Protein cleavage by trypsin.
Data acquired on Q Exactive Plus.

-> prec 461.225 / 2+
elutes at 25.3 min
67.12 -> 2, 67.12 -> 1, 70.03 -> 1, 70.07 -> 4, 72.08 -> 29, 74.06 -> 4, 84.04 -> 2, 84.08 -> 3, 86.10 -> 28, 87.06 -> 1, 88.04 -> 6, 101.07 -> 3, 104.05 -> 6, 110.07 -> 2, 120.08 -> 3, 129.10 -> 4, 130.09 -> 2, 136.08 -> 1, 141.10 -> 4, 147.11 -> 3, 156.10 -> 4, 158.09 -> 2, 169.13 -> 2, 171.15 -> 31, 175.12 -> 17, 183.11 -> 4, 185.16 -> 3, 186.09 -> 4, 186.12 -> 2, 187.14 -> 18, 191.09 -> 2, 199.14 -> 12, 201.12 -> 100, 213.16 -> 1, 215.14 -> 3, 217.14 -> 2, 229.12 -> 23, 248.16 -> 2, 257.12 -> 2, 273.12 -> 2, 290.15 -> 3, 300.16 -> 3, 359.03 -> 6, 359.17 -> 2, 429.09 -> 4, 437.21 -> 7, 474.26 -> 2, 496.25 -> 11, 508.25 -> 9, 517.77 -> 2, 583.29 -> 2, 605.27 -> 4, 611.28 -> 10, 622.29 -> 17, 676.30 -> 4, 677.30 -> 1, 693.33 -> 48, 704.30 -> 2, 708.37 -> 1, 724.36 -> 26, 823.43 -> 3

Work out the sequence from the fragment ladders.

The precursor sits at m/z 461.225 with charge 2+, so the neutral mass is 920.435 Da.

The y ladder begins at 19.018 (water plus a proton) and is read from the C-terminus:
y1 175.12: +156.10 = R
y2 290.15: +115.03 = D
y3 437.21: +147.06 = F
y4 508.25: +71.04 = A
y5 622.29: +114.04 = N
y6 693.33: +71.04 = A
Whole peptide (MH+) minus the last y ion: 228.11 = maybe D + L/I, or E + V, or M + P; order not shown

For the b series, read from the N-terminus and start from a proton (1.007):
b2 229.12: +228.11 = maybe D + L/I, or E + V, or M + P; order not shown
b3 300.16: +71.04 = A

That gives [228.11]ANAFDR; these steps do not settle the rest.

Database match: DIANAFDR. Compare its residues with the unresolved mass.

The gap of 228.11 is DI, calculated 228.111.
The peptide's calculated mass is 920.435 Da.

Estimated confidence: 0.99
Labelled peaks:
175.12: y1
290.15: y2
437.21: y3
508.25: y4
622.29: y5
693.33: y6
229.12: b2
300.16: b3
158.09: y1-NH3
273.12: y2-NH3
605.27: y5-NH3
676.30: y6-NH3
88.04: a1
201.12: a2
186.09: int AN
257.12: int ANA
86.10: imm L/I
87.06: imm N
120.08: imm F
Probable second peptide in the scan: VVLDSSFR/2 at m/z 461.75, with b2 199.14, y4 496.25, y5 611.28, y6 724.36, y7 823.43